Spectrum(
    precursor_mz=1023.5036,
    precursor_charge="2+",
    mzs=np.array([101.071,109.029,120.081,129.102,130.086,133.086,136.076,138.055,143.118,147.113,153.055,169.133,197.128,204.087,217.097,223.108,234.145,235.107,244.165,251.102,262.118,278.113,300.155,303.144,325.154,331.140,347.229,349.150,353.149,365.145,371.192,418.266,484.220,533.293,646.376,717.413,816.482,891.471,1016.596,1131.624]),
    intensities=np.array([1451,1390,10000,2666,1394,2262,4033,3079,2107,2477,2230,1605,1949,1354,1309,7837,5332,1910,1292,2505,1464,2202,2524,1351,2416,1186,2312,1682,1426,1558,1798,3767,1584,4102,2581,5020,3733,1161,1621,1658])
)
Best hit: SYGGFSSTQDTVVALDALSK
How sure: 99%
Mods: none | Molecular formula: C89H140N22O33 | Theoretical neutral mass: 2044.9953 Da | Bond coverage: 12 of 19 | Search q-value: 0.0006 | Precursor neutral mass: 2044.993 Da | Stretches of unproven order: S1-Y2, F5-Q9, T11-V12
Interpreted peaks: 147.113 = y1 | 234.145 = y2 | 347.229 = y3 | 418.266 = y4 | 533.293 = y5 | 646.376 = y6 | 717.413 = y7 | 816.482 = y8 | 1016.596 = y10 | 1131.624 = y11 | 251.102 = b2 | 365.145 = b4 | 129.102 = y1-H2O | 130.086 = y1-NH3 | 223.108 = a2 | 217.097 = internal FS-H2O | 235.107 = internal FS | 262.118 = internal GGF | 278.113 = internal YGG | 300.155 = internal ALD | 349.150 = internal GGFS | 371.192 = internal ALDA | 101.071 = immonium Q | 120.081 = immonium F | 136.076 = immonium Y

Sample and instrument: Species of origin: Rattus norvegicus. Sample details: method: nanoLC-MS/MS, data-dependent acquisition, label-free. The digest was prepared with trypsin.